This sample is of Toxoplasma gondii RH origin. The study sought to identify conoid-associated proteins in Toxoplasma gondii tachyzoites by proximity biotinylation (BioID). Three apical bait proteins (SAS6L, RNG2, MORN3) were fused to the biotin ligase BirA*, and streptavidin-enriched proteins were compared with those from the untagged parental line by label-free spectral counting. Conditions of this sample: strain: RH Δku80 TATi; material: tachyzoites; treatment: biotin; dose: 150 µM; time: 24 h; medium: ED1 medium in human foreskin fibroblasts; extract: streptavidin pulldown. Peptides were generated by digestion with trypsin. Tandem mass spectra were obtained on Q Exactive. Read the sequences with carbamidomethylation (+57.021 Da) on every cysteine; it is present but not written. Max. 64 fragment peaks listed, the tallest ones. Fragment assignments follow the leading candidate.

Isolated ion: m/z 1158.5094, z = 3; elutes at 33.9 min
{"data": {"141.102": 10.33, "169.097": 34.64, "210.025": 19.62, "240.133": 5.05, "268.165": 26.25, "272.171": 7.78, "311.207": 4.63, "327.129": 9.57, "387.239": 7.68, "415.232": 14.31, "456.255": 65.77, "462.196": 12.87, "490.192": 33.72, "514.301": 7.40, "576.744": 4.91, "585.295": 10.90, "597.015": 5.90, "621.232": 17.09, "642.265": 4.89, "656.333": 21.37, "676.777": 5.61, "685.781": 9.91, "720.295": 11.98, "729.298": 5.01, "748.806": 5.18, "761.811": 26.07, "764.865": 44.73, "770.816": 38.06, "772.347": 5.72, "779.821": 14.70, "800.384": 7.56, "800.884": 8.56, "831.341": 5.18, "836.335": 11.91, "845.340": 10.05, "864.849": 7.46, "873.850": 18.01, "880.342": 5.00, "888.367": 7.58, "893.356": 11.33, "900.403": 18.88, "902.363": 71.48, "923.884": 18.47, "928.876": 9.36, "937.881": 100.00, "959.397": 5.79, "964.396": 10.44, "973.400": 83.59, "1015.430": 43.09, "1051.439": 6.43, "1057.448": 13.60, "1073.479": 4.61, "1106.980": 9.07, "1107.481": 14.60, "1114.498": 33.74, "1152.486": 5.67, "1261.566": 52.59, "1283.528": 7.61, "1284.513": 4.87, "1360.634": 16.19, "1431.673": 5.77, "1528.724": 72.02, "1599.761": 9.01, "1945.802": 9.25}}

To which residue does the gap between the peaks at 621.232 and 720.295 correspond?
The step is 99.063; valine (V) has residue mass 99.068 and matches it.

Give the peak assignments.
272.171 y2 +PR | 456.255 y4 +PS | 585.295 y5 +E | 656.333 y6 +A | 900.403 y8 +ED | 1015.430 y9 +D | 1114.498 y10 +V | 1261.566 y11 +F | 1360.634 y12 +V | 1431.673 y13 +A | 1528.724 y14 +P | 764.865 y14 2+ | 1599.761 y15 +A | 800.384 y15 2+ | 327.129 b4 | 490.192 b5 +Y | 621.232 b6 +M | 720.295 b7 +V | 1051.439 b10 +GHH | 1152.486 b11 +T | 576.744 b11 2+ | 1283.528 b12 +M | 642.265 b12 2+ | 685.781 b13 2+ +S | 729.298 b14 2+ +S | 779.821 b15 2+ +T | 845.340 b16 2+ +M | 873.850 b17 2+ +G | 902.363 b18 2+ +G | 937.881 b19 2+ +A | 1945.802 b20 +A | 973.400 b20 2+ | 1057.448 b22 2+ +PA | 1106.980 b23 2+ +V | 676.777 b13-H2O 2+ | 770.816 b15-H2O 2+ | 836.335 b16-H2O 2+ | 864.849 b17-H2O 2+ | 893.356 b18-H2O 2+ | 928.876 b19-H2O 2+ | 964.396 b20-H2O 2+ | 462.196 a5 | 141.102 AP-CO internal | 169.097 AP internal | 240.133 AAP internal | 268.165 PAV internal | 415.232 PAVF internal | 514.301 PAVFV internal | 800.884 y15 2+ M+1 | 1107.481 b23 2+ M+1

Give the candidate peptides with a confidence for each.
[Gln->pyro-Glu]-QGTGYMVGHHTMSSTMGGAAPAVFVDEDAEPSPR (0.99)

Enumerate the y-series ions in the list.
y2, y4, y5, y6, y8, y9, y10, y11, y12, y13, y14 and y15.

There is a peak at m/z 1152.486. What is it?
m/z 1152.486 is b11: the first 11 residues (QGTGYMVGHHT), charge 1+.

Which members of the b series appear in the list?
b4, b5, b6, b7, b10, b11, b12, b13, b14, b15, b16, b17, b18, b19, b20, b22 and b23.

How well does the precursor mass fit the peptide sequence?
The m/z calculates to 1158.5114, so the error is -1.7 ppm.